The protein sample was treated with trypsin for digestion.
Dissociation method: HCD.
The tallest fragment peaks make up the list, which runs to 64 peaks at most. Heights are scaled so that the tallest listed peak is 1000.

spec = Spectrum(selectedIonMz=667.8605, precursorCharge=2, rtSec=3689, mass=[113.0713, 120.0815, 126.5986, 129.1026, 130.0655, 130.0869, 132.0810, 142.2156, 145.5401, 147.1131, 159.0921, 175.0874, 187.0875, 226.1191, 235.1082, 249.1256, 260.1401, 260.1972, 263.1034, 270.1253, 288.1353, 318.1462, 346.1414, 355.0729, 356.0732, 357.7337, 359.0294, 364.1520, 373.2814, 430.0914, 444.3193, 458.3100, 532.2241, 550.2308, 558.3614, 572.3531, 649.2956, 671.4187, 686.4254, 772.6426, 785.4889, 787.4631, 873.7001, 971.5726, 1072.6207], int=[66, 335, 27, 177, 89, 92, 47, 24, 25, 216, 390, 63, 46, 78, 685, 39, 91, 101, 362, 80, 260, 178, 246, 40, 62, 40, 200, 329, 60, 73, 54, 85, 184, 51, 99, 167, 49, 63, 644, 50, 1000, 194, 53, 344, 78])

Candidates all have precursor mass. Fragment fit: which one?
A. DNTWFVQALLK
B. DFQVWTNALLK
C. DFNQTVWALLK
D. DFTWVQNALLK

Option: D; peptide: DFTWVQNALLK.

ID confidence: almost certain, 99%
Annotation: y7 = 785.49; a2 = 235.11; y6 = 686.43; immonium W = 159.09; b2 = 263.10; y8 = 971.57; immonium F = 120.08; b3 = 364.15; int TW = 288.14; b3-H2O = 346.14; y1 = 147.11; b4-H2O = 532.22; y1-H2O = 129.10; y2 = 260.20; y5 = 558.36; y1-NH3 = 130.09; int TW-CO = 260.14; int TW-H2O = 270.13; y9 = 1072.62; y3 = 373.28; y4 = 444.32; b4 = 550.23; b5 = 649.30; int FT = 249.13